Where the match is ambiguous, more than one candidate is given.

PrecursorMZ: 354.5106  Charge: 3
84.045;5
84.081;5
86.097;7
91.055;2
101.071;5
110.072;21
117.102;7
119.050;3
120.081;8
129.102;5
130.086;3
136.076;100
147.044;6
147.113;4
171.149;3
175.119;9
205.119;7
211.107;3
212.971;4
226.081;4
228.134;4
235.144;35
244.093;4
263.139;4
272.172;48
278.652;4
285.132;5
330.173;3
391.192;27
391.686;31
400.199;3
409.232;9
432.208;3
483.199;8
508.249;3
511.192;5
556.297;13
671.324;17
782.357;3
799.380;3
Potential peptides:
- YVQDFHPR | 0.99
Modifications: none
Elemental formula: C49H68N14O13
Calculated monoisotopic mass: 1060.5090 Da
Intensity explained: 83%
Bond coverage: 6 of 7
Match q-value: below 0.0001
Protein's organism: Bos taurus
Order not shown by the fragments: Y1-V2
Fragment assignments: 175.12 is y1, 272.17 is y2, 409.23 is y3, 205.12 is y3++, 556.30 is y4, 278.65 is y4++, 671.32 is y5, 799.38 is y6, 400.20 is y6++, 263.14 is b2, 391.19 is b3, 782.36 is y6-NH3, 391.69 is y6-NH3++, 235.14 is a2, 228.13 is internal VQ, 244.09 is internal QD, 285.13 is internal FH, 84.05 is imm. Q-NH3, 101.07 is imm. Q, 110.07 is imm. H, 120.08 is imm. F, 136.08 is imm. Y

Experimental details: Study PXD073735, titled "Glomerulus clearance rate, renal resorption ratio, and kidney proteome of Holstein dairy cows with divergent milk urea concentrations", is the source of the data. In terms of species, the sample is from Bos taurus. Recorded for this sample: strain: German Holstein; material: kidney cortex and medulla; medium: total mixed ration, 15% crude protein. Enzyme: trypsin. Instrument: Q Exactive HF.